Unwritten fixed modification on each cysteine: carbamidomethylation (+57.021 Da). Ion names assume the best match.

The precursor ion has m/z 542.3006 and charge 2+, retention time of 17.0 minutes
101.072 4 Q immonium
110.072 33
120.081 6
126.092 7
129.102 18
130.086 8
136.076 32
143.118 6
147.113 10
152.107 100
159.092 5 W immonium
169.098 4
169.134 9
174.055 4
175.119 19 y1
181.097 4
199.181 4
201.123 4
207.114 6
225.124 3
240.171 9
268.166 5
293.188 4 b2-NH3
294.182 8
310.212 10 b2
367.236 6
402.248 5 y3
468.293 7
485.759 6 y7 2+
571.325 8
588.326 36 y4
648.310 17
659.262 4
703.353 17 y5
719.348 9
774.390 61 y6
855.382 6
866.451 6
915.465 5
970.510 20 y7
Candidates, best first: {"IK(+68.03)ADWQVR": "99%"}
Mods: crotonylation on K2
Formula: C50H78N14O13
Theoretical neutral mass: 1082.5873 Da
Mass error: -0.6 ppm
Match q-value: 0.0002
Source protein: Protein translocase subunit SecA (secA, Q8X996)
Organism: Escherichia coli
Observed mass: 1082.587 Da

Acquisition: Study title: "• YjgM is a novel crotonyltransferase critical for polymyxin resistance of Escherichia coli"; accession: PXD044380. This sample is of Escherichia coli origin. Conditions of this sample: material: whole-cell protein; genotype: wild type; extract: crotonyl-lysine peptide enrichment. Protein digestion was performed with trypsin. MS2 spectra: HCD, acquired on Q Exactive.